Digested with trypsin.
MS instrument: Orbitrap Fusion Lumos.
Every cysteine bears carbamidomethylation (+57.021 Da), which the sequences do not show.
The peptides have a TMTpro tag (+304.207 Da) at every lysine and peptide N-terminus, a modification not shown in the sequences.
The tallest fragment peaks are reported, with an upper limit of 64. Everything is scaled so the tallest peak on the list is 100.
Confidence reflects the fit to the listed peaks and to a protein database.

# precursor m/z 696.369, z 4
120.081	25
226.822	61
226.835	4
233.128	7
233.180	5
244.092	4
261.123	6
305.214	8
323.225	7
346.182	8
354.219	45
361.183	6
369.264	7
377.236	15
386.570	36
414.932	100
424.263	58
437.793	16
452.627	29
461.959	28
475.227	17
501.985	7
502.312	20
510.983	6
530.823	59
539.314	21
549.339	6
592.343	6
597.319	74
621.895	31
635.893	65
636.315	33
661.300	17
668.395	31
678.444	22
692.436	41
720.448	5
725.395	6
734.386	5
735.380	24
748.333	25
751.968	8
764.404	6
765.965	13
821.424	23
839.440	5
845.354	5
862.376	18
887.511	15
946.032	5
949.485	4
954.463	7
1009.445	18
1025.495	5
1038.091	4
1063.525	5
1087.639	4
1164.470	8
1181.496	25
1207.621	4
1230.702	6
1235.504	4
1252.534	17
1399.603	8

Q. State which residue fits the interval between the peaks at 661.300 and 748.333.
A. A gap of 87.033 fits serine (S), residue mass 87.032.

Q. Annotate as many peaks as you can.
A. immonium F = 120.081, internal-AGD = 244.092, whole tag = 305.214, b4+++ = 354.219, y3 = 361.183, b1++ = 369.264, b5+++ = 386.570, b6+++ = 424.263, b2++ = 437.793, b7+++ = 461.959, y4 = 475.227, b3++ = 502.312, b8+++ = 510.983, b4++ = 530.823, b6++ = 635.893, y5 = 661.300, b7++ = 692.436, y6 = 748.333, b8++ = 765.965, y7-NH3 = 845.354, y7 = 862.376, b11++ = 887.511, y8 = 1009.445, y10-NH3 = 1164.470, y10 = 1181.496, y11-NH3 = 1235.504, y11 = 1252.534, y12 = 1399.603

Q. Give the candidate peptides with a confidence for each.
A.
1. KHEGPLIFAGDFNSWNGER	almost certain

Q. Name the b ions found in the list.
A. b1, b2, b3, b4, b5, b6, b7, b8 and b11.

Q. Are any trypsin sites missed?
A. 1, located after K1.